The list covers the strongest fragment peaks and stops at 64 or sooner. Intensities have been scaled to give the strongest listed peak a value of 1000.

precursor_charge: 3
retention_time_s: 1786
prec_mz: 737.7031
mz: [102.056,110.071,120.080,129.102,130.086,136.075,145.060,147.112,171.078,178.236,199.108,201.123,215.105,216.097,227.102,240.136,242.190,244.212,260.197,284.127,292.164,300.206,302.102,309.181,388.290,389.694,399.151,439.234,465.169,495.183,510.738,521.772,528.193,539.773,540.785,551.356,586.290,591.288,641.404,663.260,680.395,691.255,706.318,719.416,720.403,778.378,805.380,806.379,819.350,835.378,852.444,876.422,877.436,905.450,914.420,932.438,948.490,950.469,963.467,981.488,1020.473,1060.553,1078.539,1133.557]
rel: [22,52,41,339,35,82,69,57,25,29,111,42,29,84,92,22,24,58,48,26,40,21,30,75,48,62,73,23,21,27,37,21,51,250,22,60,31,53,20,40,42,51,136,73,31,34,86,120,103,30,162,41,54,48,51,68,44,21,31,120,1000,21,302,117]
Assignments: 102.056 [imm. E], 129.102 [y1-H2O], 130.086 [y1-NH3], 136.075 [imm. Y], 145.060 [b2], 147.112 [y1], 199.108 [internal PE-CO], 216.097 [b3], 227.102 [internal PE], 260.197 [y2], 292.164 [internal YK], 388.290 [y3], 399.151 [internal PEGD], 510.738 [b10++], 528.193 [internal PEGDE], 539.773 [y9++], 551.356 [y4], 586.290 [b6], 680.395 [y5], 691.255 [internal PEGDEY], 778.378 [a8], 806.379 [b8], 852.444 [y7], 905.450 [b9], 963.467 [y8-H2O], 981.488 [y8], 1020.473 [b10], 1078.539 [y9], 1133.557 [b11]
Rank 1: SGAVDRGYVDIPEGDEYKLK
Confidence: very strong, 99%
Competing matches: none
Monoisotopic mass: 2210.0855 Da
Mass error: +0.9 ppm
Explained intensity: 70%
Bond coverage: 14 of 19
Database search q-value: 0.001
Measured neutral mass: 2210.087 Da

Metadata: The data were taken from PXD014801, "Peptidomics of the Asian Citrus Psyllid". Sample: Diaphorina citri. No enzymatic digestion preceded the measurement of these peptides. For these measurements the instrument was Orbitrap Fusion Lumos.